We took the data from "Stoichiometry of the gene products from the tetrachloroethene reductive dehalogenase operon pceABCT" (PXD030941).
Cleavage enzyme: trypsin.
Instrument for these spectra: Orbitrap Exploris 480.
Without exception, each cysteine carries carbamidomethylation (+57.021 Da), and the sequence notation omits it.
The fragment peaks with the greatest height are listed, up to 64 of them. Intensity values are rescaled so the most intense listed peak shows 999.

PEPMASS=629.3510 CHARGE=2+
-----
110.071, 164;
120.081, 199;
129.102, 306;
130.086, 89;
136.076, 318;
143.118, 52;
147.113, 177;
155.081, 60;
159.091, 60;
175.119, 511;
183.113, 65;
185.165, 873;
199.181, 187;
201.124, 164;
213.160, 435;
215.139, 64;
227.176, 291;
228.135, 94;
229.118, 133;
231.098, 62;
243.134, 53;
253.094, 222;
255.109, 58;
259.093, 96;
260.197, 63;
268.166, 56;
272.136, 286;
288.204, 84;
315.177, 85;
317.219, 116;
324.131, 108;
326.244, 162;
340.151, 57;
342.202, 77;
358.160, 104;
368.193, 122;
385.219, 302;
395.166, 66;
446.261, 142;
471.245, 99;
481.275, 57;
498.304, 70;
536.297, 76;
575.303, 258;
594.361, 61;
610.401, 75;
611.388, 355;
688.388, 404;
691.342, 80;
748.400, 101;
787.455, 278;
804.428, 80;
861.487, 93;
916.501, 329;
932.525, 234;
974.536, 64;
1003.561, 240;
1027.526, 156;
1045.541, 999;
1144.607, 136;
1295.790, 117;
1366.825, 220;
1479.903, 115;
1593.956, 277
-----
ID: LVEEVIEEGIK
P(correct): 99%
Other possibilities: none found
Modified residues: none
Elemental formula: C56H96N12O20
Theoretical neutral mass: 1256.6864 Da
Neutral mass: 1256.687 Da
Order not shown by the fragments: none
Marked peaks: 147.113 is y1, 260.197 is y2, 317.219 is y3, 446.261 is y4, 575.303 is y5, 688.388 is y6, 787.455 is y7, 916.501 is y8, 1045.541 is y9, 1144.607 is y10, 213.160 is b2, 342.202 is b3, 471.245 is b4, 129.102 is y1-18, 130.086 is y1-17, 1027.526 is y9-18, 185.165 is a2, 201.124 is internal-VE-28, 215.139 is internal-IE-28, 229.118 is internal-VE, 231.098 is internal-EE-28, 243.134 is internal-IE, 259.093 is internal-EE, 340.151 is internal-VEE-18, 358.160 is internal-VEE